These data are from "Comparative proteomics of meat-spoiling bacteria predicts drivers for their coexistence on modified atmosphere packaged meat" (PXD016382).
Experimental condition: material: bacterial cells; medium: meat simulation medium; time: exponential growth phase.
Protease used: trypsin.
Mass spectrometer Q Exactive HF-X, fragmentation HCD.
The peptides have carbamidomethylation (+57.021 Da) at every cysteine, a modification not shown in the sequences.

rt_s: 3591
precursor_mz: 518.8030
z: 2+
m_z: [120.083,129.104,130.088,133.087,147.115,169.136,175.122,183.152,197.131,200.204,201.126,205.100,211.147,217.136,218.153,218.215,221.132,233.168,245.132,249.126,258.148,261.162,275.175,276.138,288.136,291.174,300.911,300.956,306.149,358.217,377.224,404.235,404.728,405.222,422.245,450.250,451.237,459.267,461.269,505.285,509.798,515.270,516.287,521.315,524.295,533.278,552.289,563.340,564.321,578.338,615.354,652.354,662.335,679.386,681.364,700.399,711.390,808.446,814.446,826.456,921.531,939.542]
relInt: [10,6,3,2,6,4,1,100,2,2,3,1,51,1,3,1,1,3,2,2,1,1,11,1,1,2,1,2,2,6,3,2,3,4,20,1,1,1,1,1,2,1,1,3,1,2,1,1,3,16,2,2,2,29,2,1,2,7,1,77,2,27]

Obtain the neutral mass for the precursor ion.
(m/z − 1.00728) × 2 = 1035.591 Da.

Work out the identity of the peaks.
imm F at 120.083, y1-H2O at 129.104, y1-NH3 at 130.088, y1 at 147.115, a2 at 183.152, y2-NH3 at 201.126, int. FG at 205.100, b2 at 211.147, y2 at 218.153, int. FT-CO at 221.132, int. FT at 249.126, y3-NH3 at 258.148, y5^2 at 261.162, y3 at 275.175, int. FGA at 276.138, int. FTG-H2O at 288.136, int. FTG at 306.149, b3 at 358.217, y4-H2O at 404.235, y8-H2O^2 at 404.728, y4-NH3 at 405.222, y4 at 422.245, b4 at 459.267, y9-H2O^2 at 461.269, parent-H2O^2 at 509.798, b5 at 516.287, y5 at 521.315, y6 at 578.338, b6 at 615.354, y7 at 679.386, y8-H2O at 808.446, y8 at 826.456, y9-H2O at 921.531, y9 at 939.542

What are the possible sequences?
PLFTGVFGAK (prob. 0.99)

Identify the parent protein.
Peptidase (CNY62_04240, A0A1D2LLK9, Brochothrix thermosphacta), residues 16 to 25.

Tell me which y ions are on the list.
y1, y2, y3, y4, y5, y6, y7, y8 and y9.